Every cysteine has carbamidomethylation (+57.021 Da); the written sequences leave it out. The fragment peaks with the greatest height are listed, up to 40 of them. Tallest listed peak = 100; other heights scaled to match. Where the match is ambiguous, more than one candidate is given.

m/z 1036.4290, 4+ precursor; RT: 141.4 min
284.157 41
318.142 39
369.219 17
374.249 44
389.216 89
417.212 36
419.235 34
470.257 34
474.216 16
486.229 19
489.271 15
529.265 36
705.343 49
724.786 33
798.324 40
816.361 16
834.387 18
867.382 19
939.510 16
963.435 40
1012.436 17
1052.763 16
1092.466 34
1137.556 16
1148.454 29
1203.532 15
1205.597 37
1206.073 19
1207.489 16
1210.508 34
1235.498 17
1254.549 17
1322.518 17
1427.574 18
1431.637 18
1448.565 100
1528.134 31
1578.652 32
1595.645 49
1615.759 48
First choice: YGPVSVADTTGSGAADAKDDDDIDLFGS[Phospho]DDEEESEDAKR (0.90)
Calculated mass: 4141.6921 Da
Bond coverage: 10 of 38
Protein match: Elongation factor 1-beta (Eef1b2, A6IPG1)
Protein positions: 79-117
Stretches of unproven order: Y1-P3, S5-S28, S34-E35, A37-R39
Peak labels: 284.157 [int(PVS)] | 318.142 [b3] | 374.249 [y3] | 389.216 [a4] | 417.212 [b4] | 486.229 [b5-18] | 489.271 [y4] | 705.343 [y6] | 724.786 [y13-98^2+] | 798.324 [y14-98^2+] | 816.361 [y7-18] | 834.387 [y7] | 963.435 [y8] | 1092.466 [y9] | 1207.489 [y10] | 1322.518 [y11] | 1431.637 [b16-18] | 1448.565 [y13-98] | 1595.645 [y14-98]

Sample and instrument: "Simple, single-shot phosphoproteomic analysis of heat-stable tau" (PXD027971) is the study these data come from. The study covers Macaca mulatta and Rattus norvegicus. The study develops an antibody-free, single-shot LC-MS/MS method to profile phosphorylation across the whole heat-stable tau protein, first in young versus aged rat frontal cortex and then in rhesus macaque prefrontal cortex. Macaques of different ages, young (<18 years) and aged (>18 years), including an aged animal with known low tau phosphorylation, were analysed. Each sample was run as total lysate and after TiO2 phosphopeptide enrichment, using either DTT or TCEP reduction. Enzyme used for proteolysis: trypsin. What were the spectra measured on? Q Exactive.